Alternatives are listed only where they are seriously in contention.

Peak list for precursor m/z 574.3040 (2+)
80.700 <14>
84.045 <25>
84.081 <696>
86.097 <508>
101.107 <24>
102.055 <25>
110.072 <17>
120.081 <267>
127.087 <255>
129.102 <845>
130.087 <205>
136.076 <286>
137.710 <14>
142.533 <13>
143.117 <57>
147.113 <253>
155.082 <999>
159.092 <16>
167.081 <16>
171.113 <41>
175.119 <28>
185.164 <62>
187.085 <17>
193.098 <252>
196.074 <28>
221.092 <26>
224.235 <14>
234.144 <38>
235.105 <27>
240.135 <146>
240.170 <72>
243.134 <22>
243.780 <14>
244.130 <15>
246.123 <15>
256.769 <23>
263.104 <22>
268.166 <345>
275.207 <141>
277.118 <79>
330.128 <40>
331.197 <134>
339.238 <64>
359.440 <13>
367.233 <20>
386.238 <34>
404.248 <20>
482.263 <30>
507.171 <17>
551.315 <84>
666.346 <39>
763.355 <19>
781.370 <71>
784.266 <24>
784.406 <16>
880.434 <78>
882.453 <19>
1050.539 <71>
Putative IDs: {"PGLVDDFEKK": "99%"}
Monoisotopic mass: 1146.5921 Da | Precursor error: +1.2 ppm | Organism: Mus musculus | Order not shown by the fragments: none
Peak annotations: 84.045 is Imm-E-H2O, 84.081 is Imm-K-NH3, 86.097 is Imm-L/I, 101.107 is Imm-K, 102.055 is Imm-E, 120.081 is Imm-F, 127.087 is a2, 129.102 is y1-H2O, 130.087 is y1-NH3, 143.117 is int GL-CO, 147.113 is y1, 155.082 is b2, 171.113 is int GL, 235.105 is int DF-CO, 240.170 is a3, 263.104 is int DF, 268.166 is b3, 275.207 is y2, 277.118 is int FE, 330.128 is int VDD, 339.238 is a4, 367.233 is b4, 386.238 is y3-H2O, 404.248 is y3, 482.263 is b5, 507.171 is int DDFE, 551.315 is y4, 666.346 is y5, 763.355 is y6-H2O, 781.370 is y6, 880.434 is y7, 1050.539 is y9

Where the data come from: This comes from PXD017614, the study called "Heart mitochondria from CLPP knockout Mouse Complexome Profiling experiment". The sample is from Mus musculus. Sample conditions: material: heart mitochondria; extract: digitonin, BN-PAGE gel slices. The proteins underwent trypsin digestion. What were the spectra measured on? Q Exactive. Note that fragments of known charge are reported as if singly charged.